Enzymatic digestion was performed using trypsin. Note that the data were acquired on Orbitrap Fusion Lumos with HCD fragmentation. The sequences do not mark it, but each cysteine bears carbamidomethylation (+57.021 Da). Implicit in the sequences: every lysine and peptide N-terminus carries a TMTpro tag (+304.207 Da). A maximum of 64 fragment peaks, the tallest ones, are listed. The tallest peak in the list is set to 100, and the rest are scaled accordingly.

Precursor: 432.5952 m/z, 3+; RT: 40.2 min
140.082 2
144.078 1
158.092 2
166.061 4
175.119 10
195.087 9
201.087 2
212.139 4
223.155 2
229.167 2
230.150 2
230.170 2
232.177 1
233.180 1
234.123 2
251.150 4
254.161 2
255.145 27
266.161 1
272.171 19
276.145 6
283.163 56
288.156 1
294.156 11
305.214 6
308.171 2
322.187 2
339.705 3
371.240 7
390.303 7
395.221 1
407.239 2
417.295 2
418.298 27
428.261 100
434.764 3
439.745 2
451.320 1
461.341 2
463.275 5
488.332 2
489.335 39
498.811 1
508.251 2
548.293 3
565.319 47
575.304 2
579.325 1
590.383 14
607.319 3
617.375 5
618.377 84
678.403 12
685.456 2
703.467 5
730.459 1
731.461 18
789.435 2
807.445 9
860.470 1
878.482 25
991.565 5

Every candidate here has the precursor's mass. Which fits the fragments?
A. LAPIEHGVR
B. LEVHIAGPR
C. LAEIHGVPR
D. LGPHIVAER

It's C: LAEIHGVPR.

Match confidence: confident
What each peak is: y1 = 175.119, y2 = 272.171, y3 = 371.240, y4 = 428.261, y5 = 565.319, y5(2+) = 283.163, y6 = 678.403, y6(2+) = 339.705, y7 = 807.445, y8 = 878.482, y8(2+) = 439.745, b1 = 418.298, b2 = 489.335, b3 = 618.377, b4 = 731.461, b5(2+) = 434.764, b6(2+) = 463.275, y1-NH3 = 158.092, y2-H2O = 254.161, y2-NH3 = 255.145, y5-NH3 = 548.293, y7-H2O = 789.435, y7-H2O(2+) = 395.221, y8-H2O = 860.470, a1 = 390.303, a2 = 461.341, a3 = 590.383, a4 = 703.467, int(HG) = 195.087, int(AE) = 201.087, int(IH-CO) = 223.155, int(IH) = 251.150, int(HGV) = 294.156, int(IHG) = 308.171, int(IHGV) = 407.239, cleaved tag = 305.214